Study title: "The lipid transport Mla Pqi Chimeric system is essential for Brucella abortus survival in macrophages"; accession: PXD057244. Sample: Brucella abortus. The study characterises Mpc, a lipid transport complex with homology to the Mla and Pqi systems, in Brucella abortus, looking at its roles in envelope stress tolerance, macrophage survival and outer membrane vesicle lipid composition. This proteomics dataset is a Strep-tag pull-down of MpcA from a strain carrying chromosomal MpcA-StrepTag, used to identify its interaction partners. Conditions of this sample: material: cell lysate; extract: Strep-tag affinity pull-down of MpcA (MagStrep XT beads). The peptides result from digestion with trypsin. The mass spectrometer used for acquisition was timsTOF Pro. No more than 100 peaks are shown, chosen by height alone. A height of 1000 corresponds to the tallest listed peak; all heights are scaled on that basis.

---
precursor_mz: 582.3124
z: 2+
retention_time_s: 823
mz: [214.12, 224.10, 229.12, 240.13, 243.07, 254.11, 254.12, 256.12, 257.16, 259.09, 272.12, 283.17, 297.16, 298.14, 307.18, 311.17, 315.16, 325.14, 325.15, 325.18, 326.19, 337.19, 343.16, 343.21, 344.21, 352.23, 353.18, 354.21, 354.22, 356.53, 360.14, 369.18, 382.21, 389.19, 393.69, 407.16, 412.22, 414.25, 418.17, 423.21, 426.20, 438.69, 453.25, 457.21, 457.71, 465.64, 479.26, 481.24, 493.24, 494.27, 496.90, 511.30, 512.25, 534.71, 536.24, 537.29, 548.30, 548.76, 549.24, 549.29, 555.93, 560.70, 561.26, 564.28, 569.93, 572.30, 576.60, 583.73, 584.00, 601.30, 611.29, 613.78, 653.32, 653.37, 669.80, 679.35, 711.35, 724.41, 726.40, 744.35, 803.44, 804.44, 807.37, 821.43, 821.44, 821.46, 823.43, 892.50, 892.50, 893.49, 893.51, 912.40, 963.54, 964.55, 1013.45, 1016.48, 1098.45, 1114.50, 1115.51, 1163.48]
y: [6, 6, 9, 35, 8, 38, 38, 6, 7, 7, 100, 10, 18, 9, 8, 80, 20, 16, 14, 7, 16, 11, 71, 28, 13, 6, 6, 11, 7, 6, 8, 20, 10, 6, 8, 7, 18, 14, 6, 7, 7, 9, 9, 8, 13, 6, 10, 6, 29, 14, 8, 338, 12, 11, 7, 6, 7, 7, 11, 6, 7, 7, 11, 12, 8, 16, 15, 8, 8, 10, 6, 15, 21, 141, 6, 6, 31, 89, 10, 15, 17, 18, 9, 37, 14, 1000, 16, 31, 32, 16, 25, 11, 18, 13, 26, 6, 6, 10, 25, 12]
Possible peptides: {"EAAAPAAAPAPAR": "almost certain"}
Modified residues: none
Elemental formula: C50H82N16O16
Calculated mass: 1162.6095 Da
Precursor error: +0.7 ppm
Explained intensity: 73%
Cleavages seen: 8 of 12
Taxon: Brucella abortus
Observed mass: 1162.610 Da
Residues the ladder does not order: E1-A2, P11-R13
Peak assignments: y3 at 343.21 | y4 at 414.25 | y5 at 511.30 | y7 at 653.37 | y8 at 724.41 | y9 at 821.46 | y10 at 892.50 | y11 at 963.54 | b3 at 272.12 | b4 at 343.16 | b8 at 653.32 | y3-NH3 at 326.19 | y5-NH3 at 494.27 | y9-NH3 at 804.44 | b3-H2O at 254.11 | b4-H2O at 325.15 | b6-H2O at 493.24 | b7-H2O at 564.28 | a4 at 315.16 | int(AAP) at 240.13 | int(AAAP) at 311.17 | int(APAP) at 337.19 | int(PAAAPA) at 479.26 | y3 iso1 at 344.21 | y10 iso1 at 893.51 | y11 iso1 at 964.55